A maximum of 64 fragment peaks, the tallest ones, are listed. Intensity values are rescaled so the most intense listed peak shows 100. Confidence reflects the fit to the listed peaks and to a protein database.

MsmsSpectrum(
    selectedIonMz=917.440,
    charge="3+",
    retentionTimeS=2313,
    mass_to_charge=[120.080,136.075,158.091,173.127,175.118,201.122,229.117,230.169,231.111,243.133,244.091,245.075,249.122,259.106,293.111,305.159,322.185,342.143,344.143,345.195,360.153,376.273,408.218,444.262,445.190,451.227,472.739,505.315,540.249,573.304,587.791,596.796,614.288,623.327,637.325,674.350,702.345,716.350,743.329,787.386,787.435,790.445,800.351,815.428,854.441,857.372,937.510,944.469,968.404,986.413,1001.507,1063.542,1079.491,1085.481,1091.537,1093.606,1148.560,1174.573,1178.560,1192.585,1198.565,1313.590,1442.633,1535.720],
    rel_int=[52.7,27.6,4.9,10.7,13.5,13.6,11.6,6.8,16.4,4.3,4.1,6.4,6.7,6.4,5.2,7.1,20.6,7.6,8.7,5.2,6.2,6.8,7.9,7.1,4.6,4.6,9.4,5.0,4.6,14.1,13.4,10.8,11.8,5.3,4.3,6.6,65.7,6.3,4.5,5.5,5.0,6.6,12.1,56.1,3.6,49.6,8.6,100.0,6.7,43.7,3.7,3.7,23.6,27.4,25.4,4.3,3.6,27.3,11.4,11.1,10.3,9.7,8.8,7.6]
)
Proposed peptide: [TMT6plex]-WGDAGAEYVVESTGNFTTMEK[TMT6plex] (0.90)
Calculated mass: 2749.3311 Da
Intensity explained: 16%
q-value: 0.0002
Annotated peaks:
120.080  imm F
136.075  imm Y
1079.491  b8+
1178.560  b9+
376.273  y1+
230.169  cleaved tag
716.350  b5+
787.386  b6+
505.315  y2+

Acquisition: Cleavage enzyme: trypsin. Fragmentation | HCD.